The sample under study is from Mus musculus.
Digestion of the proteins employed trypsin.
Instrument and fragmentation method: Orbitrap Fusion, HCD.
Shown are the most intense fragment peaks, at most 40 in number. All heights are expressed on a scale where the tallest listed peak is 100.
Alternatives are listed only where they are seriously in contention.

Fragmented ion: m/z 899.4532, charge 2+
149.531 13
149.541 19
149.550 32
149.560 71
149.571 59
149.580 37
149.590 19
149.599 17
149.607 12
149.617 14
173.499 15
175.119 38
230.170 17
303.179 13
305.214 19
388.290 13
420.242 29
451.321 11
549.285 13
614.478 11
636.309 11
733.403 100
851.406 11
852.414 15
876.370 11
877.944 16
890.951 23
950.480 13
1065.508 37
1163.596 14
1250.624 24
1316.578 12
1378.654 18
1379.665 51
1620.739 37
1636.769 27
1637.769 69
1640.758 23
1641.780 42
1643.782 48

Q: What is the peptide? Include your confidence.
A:
1. [TMTpro]-DESTNVDMSLVQR: 99%

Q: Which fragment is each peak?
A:
733.403,y_6
175.119,y_1
1065.508,b_7
420.242,b_1
890.951,precursor-NH3²⁺
305.214,cleaved tag
1378.654,y_12
950.480,b_6
303.179,y_2
549.285,b_2
851.406,b_5
636.309,b_3

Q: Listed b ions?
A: b1, b2, b3, b5, b6 and b7.

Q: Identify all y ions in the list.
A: y1, y2, y6 and y12.

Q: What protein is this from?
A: Annexin A11 (Anxa11, P97384), residues 345 to 357.